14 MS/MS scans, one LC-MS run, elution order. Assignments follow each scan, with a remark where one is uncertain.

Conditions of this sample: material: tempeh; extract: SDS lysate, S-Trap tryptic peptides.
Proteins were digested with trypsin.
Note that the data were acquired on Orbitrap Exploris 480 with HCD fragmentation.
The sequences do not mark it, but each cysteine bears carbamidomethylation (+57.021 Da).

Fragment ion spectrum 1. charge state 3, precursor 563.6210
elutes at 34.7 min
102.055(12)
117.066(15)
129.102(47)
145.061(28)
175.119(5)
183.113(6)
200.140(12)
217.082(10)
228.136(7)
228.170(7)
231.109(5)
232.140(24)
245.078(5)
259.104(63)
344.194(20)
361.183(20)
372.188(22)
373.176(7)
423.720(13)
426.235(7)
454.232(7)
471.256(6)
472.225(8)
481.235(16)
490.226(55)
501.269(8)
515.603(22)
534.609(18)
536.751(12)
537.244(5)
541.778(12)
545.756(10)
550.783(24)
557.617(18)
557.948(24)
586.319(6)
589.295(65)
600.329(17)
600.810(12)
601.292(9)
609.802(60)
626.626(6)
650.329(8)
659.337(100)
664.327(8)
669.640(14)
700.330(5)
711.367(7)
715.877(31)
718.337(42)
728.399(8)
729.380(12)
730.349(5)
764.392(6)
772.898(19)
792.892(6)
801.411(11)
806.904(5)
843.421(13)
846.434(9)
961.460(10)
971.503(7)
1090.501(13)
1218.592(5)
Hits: not identified

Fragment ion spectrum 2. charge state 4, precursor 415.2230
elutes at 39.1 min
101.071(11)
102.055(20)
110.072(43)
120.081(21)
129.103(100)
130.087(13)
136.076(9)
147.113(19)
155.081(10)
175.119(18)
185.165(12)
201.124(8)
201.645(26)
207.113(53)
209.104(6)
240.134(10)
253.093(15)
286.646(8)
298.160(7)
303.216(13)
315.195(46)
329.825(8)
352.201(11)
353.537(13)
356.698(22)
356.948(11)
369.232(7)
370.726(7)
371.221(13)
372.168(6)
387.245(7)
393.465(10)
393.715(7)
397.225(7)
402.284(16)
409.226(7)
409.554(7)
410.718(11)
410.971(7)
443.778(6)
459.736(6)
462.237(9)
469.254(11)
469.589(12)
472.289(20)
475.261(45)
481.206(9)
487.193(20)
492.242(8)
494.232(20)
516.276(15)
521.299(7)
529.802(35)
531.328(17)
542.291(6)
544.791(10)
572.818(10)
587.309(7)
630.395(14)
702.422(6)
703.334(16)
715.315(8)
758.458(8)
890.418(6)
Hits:
1) SFHDLN(+0.98)GKQVEVKR (0.99)
Mass error: +2.7 ppm
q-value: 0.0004
Residues whose order the peaks leave open: none
What each peak is: 175.119 y1, 303.216 y2, 402.284 y3, 201.645 y3++, 531.328 y4, 630.395 y5, 758.458 y6, 443.778 y7++, 472.289 y8++, 315.195 y8+++, 529.802 y9++, 353.537 y9+++, 475.261 y12+++, 356.698 y12++++, 393.465 y13++++, 372.168 b3, 487.193 b4, 370.726 y6-H2O++, 371.221 y6-NH3++, 207.113 a2, 410.718 precursor-H2O++++, 253.093 HD internal, 481.206 HDLN(+0.98) internal, 101.071 immonium Q, 102.055 immonium E, 110.072 immonium H, 120.081 immonium F, 356.948 y12++++ isotope, 393.715 y13++++ isotope, 410.971 precursor-H2O++++ isotope

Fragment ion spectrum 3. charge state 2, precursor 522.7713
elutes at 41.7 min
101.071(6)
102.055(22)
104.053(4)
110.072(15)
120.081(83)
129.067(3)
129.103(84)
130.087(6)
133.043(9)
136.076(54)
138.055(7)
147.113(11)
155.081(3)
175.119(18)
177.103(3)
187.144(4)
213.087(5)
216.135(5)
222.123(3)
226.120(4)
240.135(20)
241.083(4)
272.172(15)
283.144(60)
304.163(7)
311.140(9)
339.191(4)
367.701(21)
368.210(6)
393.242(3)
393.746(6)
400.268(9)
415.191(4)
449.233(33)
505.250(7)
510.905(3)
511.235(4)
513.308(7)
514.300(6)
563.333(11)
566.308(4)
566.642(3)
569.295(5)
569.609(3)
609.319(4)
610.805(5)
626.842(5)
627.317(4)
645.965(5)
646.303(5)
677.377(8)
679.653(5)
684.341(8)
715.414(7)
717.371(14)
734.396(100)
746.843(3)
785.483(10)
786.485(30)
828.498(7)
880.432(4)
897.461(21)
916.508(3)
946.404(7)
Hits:
1) FYGNYKPR (0.99)
Mass error: +8.8 ppm
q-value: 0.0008
Residues whose order the peaks leave open: none
What each peak is: 175.119 y1, 272.172 y2, 400.268 y3, 563.333 y4, 677.377 y5, 339.191 y5++, 734.396 y6, 367.701 y6++, 897.461 y7, 449.233 y7++, 311.140 b2, 717.371 y6-NH3, 880.432 y7-NH3, 283.144 a2, 120.081 immonium F, 136.076 immonium Y

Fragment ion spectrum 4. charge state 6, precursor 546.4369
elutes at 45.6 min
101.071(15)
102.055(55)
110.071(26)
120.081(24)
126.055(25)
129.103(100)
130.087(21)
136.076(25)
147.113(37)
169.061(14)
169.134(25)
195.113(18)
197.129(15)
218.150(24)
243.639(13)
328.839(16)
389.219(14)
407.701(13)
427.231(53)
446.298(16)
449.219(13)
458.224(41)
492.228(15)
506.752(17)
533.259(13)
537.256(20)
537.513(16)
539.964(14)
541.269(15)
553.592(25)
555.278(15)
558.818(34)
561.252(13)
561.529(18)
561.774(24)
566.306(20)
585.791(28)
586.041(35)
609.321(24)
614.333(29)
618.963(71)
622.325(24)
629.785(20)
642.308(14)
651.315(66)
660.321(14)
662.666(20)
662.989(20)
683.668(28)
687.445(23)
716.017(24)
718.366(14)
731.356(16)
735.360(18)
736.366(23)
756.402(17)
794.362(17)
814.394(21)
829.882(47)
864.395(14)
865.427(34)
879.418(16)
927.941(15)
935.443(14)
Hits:
1) KTEEATATTPPPPPPVASLEHGEGAHHEGEAK isolated at M+1 (0.98)
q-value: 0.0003
Residues whose order the peaks leave open: K1-T6, T9-P11, S18-E20, G22-E23, G24-H27, E28-E30
What each peak is: 147.113 y1, 218.150 y2, 533.259 y5, 935.443 y9, 561.252 y11++, 629.785 y12++, 794.362 y15++, 829.882 y16++, 553.592 y16+++, 879.418 y17++, 927.941 y18++, 618.963 y18+++, 651.315 y19+++, 683.668 y20+++, 716.017 y21+++, 814.394 y24+++, 660.321 b6, 731.356 b7, 129.103 y1-H2O, 130.087 y1-NH3, 541.269 b5-H2O, 642.308 b6-H2O, 407.701 b8-H2O++, 458.224 b9-H2O++, 506.752 b10-H2O++, 555.278 b11-H2O++, 169.134 PV-CO internal, 195.113 PP internal, 197.129 PV internal, 389.219 PPPP internal, 102.055 immonium E, 110.071 immonium H

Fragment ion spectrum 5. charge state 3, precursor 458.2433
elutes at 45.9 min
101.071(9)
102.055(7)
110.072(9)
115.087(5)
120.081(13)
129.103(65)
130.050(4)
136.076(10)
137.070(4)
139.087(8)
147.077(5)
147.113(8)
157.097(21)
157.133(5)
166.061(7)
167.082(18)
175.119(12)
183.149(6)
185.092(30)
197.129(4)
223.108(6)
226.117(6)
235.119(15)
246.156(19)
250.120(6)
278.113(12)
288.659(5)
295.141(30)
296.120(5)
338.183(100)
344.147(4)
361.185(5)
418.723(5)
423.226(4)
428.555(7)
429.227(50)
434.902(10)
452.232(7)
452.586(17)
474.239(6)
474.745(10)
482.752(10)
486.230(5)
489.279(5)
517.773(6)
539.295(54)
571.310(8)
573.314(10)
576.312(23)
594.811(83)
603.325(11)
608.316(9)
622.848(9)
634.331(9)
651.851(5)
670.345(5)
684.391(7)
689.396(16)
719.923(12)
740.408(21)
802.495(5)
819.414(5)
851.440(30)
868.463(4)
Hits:
1) QISPFIPHNYR isolated at M+1 (0.40)
2) Q(+0.98)ISPFIPHNYR (0.10)
3) QISPFIPHN(+0.98)YR (0.05)
Either deamidation, or the instrument picked a heavier isotope.
What each peak is (best match): 175.119 y1, 338.183 y2, 452.232 y3, 295.141 y4++, 573.314 b5, 517.773 b9++, 101.071 a1, 110.072 immonium H, 120.081 immonium F, 136.076 immonium Y

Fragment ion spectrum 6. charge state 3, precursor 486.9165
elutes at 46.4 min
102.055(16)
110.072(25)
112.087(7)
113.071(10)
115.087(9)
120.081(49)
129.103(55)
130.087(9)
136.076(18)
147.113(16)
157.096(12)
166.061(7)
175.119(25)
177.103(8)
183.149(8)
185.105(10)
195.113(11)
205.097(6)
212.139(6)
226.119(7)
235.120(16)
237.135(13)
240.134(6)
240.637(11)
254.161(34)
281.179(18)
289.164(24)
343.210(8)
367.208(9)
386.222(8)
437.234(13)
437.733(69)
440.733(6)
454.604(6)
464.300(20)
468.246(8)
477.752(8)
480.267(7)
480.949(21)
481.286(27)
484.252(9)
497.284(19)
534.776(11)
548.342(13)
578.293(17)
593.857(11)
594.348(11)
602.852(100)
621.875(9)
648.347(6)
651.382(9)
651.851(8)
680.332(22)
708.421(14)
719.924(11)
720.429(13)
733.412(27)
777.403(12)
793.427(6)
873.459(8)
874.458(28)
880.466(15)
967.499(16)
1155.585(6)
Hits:
1) VGFSTSSLH(+15.99)SHGVK (0.35)
2) VGFSTSSLHSH(+15.99)GVK (0.35)
Positional isomers that this scan does not fully resolve.
What each peak is (best match): 147.113 y1, 793.427 y7, 880.466 y8, 440.733 y8++, 967.499 y9, 484.252 y9++, 534.776 y10++, 1155.585 y11, 578.293 y11++, 680.332 y13++, 157.096 b2, 130.087 y1-NH3, 129.103 a2, 110.072 immonium H, 120.081 immonium F

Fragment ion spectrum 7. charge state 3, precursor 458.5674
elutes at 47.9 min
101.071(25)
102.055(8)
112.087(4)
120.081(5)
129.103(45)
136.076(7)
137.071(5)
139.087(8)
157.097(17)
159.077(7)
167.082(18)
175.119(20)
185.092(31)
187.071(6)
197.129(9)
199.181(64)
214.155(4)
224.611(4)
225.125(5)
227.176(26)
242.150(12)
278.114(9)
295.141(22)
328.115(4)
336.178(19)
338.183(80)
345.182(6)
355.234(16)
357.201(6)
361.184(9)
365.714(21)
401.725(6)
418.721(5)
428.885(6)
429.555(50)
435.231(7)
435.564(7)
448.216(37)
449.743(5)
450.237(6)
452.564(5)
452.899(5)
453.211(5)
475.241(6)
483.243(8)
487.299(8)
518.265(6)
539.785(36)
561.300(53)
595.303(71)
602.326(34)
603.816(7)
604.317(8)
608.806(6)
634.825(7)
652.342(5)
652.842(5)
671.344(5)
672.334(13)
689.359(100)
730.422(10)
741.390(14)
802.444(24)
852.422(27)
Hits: no peptide assigned

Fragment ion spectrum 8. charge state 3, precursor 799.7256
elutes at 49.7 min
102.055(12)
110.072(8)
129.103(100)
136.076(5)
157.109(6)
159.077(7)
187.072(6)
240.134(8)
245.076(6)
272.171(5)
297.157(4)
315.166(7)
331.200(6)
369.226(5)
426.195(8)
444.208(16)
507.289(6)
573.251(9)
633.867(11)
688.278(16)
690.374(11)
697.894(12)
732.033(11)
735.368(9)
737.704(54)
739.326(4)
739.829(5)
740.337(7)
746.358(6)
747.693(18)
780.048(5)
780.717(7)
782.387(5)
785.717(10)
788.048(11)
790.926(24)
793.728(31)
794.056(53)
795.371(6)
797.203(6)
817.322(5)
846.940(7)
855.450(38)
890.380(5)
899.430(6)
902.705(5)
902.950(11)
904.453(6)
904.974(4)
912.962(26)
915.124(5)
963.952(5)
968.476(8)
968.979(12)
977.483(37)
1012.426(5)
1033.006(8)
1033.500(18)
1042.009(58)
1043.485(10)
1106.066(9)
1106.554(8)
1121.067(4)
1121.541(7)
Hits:
1) GEKEEDEGEQPRPFPFPRPR (0.99)
Mass error: +1.7 ppm
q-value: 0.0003
Residues whose order the peaks leave open: G8-E9, P11-R12, P13-R18, P19-R20
What each peak is: 272.171 y2, 507.289 y8++, 633.867 y10++, 697.894 y11++, 790.926 y13++, 855.450 y14++, 912.962 y15++, 977.483 y16++, 1042.009 y17++, 737.704 y18+++, 780.717 y19+++, 187.072 b2, 315.166 b3, 444.208 b4, 573.251 b5, 688.278 b6, 817.322 b7, 157.109 y1-H2O, 846.940 y14-NH3++, 904.453 y15-NH3++, 968.476 y16-H2O++, 968.979 y16-NH3++, 1033.006 y17-H2O++, 1033.500 y17-NH3++, 297.157 b3-H2O, 426.195 b4-H2O, 159.077 a2, 793.728 precursor-H2O+++, 794.056 precursor-NH3+++, 245.076 ED internal, 102.055 immonium E

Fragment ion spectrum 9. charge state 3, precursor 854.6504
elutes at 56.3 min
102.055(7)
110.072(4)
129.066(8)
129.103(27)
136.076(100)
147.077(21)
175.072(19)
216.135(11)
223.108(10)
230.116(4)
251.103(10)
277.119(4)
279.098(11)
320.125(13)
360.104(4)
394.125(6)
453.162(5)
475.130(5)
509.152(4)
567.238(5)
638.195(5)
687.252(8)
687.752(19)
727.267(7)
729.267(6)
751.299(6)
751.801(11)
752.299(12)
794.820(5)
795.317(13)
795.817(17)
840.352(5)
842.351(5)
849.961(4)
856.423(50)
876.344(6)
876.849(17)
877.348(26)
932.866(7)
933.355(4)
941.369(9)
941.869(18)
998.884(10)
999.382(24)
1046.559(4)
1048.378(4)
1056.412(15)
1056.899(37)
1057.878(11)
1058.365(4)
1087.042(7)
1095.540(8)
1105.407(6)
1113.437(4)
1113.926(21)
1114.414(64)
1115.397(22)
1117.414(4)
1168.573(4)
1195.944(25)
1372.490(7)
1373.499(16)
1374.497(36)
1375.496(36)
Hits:
1) SSYDDDEYSKPCCDLCMCTR (0.90)
Mass error: +0.8 ppm
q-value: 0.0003
Residues whose order the peaks leave open: Y3-D4, D5-K10, P11-C12, C13-D14, M17-R20
What each peak is: 567.238 y4, 727.267 y5, 840.352 y6, 1115.397 y8, 1372.490 y10, 175.072 b2, 453.162 b4, 320.125 b3-H2O, 147.077 a2, 360.104 DDE internal, 394.125 YDD internal, 475.130 DDDE internal, 509.152 YDDD internal, 102.055 immonium E, 136.076 immonium Y

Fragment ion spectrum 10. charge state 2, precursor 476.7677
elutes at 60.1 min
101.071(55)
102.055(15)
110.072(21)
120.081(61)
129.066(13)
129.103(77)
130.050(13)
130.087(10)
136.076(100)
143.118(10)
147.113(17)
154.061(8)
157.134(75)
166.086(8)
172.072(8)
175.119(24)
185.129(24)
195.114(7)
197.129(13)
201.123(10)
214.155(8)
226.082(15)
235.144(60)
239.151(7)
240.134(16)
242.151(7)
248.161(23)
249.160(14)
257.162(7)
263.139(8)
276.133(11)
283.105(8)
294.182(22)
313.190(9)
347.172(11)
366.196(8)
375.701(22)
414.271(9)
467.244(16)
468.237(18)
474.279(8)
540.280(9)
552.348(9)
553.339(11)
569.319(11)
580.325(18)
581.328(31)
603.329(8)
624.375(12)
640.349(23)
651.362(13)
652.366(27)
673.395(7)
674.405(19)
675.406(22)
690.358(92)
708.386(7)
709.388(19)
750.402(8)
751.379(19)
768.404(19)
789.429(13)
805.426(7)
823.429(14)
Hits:
1) ALQAFQKF (0.70)
What each peak is: 166.086 y1, 294.182 y2, 569.319 y4, 640.349 y5, 768.404 y6, 185.129 b2, 313.190 b3, 751.379 y6-NH3, 157.134 a2, 347.172 QAF internal, 101.071 immonium Q, 120.081 immonium F

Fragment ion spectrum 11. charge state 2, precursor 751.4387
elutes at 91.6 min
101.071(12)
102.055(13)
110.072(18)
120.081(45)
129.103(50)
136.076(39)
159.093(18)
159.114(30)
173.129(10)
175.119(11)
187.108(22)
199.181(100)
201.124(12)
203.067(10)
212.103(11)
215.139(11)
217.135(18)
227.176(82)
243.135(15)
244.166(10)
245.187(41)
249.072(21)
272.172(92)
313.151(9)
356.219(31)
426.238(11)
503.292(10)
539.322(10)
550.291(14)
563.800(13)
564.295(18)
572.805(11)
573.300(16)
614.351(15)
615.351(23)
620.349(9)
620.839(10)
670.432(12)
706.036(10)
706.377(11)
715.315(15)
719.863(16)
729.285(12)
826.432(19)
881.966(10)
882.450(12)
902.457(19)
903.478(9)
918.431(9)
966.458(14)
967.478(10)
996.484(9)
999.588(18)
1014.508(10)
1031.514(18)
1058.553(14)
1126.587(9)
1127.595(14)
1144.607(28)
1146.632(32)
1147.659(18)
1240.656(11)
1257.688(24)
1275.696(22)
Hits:
1) ILEFNSKPNTLLL (0.60)
What each peak is: 245.187 y2, 999.588 y9, 1275.696 y11, 227.176 b2, 356.219 b3, 503.292 b4, 1144.607 b10, 572.805 b10++, 1257.688 b11, 1126.587 b10-H2O, 563.800 b10-H2O++, 564.295 b10-NH3++, 1240.656 b11-NH3, 620.349 b11-H2O++, 620.839 b11-NH3++, 199.181 a2, 212.103 PN internal, 215.139 TL internal, 243.135 LE internal, 313.151 PNT internal, 426.238 PNTL internal, 539.322 PNTLL internal, 102.055 immonium E, 120.081 immonium F

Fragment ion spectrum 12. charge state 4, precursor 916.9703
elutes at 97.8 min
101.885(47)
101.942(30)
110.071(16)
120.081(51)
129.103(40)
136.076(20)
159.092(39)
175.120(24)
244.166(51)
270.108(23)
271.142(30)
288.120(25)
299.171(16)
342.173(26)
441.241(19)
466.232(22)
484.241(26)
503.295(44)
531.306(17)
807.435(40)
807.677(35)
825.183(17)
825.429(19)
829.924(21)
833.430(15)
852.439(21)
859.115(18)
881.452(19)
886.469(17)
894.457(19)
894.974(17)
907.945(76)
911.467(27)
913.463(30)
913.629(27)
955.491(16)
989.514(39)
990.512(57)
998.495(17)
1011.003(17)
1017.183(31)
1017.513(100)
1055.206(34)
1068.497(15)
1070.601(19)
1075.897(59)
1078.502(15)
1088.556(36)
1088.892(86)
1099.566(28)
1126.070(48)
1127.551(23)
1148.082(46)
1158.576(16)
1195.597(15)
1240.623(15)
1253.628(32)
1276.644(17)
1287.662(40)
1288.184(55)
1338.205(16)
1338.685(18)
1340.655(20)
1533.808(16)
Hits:
1) ESAITIGEALEATAQTVGHKPVDQSDASAIQAAEVR isolated at M+1 (0.25)
2) ESAITIGEALEATAQTVGHKPVDQ(+0.98)SDASAIQAAEVR (0.15)
3) ESAITIGEALEATAQTVGHKPVDQSDASAIQ(+0.98)AAEVR (0.10)
What each peak is (best match): 175.120 y1, 1017.183 y30+++, 1088.556 y32+++, 288.120 b3, 270.108 b3-H2O, 484.241 b5-H2O, 110.071 immonium H, 1017.513 y30+++ isotope, 1088.892 y32+++ isotope

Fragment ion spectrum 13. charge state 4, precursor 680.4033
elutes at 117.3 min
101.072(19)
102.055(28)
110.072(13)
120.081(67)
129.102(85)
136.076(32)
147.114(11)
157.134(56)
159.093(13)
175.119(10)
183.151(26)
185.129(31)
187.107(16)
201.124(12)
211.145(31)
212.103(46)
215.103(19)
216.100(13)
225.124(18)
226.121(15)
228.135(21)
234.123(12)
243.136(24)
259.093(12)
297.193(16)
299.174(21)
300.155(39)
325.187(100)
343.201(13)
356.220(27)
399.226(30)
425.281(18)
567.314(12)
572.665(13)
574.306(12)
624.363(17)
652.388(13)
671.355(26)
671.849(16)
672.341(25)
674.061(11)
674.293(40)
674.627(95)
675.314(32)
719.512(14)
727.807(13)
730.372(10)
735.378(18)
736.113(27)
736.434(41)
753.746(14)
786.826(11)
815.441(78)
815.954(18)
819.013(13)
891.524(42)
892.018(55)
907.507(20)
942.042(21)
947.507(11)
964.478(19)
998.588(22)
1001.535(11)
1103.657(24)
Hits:
1) AIDVIPLLTPVVMEKIEAVVQSKPK isolated at M+1 (0.90)
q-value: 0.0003
Residues whose order the peaks leave open: A1-I2, P6-L7, P10-P24
What each peak is: 147.114 y1, 891.524 y16++, 942.042 y17++, 998.588 y18++, 1103.657 y20++, 736.113 y20+++, 185.129 b2, 300.155 b3, 399.226 b4, 129.102 y1-H2O, 157.134 a2, 101.072 immonium Q, 102.055 immonium E, 892.018 y16++ isotope

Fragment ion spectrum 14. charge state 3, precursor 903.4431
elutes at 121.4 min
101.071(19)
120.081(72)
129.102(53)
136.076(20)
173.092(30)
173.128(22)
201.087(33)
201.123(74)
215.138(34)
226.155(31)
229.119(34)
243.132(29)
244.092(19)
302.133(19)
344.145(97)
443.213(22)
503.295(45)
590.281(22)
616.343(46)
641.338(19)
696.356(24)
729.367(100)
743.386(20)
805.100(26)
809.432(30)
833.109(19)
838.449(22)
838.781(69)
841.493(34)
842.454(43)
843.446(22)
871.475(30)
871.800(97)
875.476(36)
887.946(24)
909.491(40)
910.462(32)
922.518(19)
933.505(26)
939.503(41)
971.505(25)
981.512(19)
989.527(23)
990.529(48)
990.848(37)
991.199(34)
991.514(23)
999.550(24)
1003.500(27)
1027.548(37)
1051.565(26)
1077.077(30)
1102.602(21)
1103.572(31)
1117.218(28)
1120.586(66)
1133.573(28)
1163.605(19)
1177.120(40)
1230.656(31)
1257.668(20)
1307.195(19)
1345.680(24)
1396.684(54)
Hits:
1) DLDVFLSVVDMN(+0.98)EGALFLPHFNSK (0.75)
What each peak is: 729.367 y6, 842.454 y7, 989.527 y8, 1102.602 y9, 1230.656 y11, 1003.500 y18++, 1133.573 y20++, 229.119 b2, 344.145 b3, 443.213 b4, 590.281 b5, 1103.572 b10, 129.102 y1-H2O, 971.505 y8-H2O, 201.123 a2, 120.081 immonium F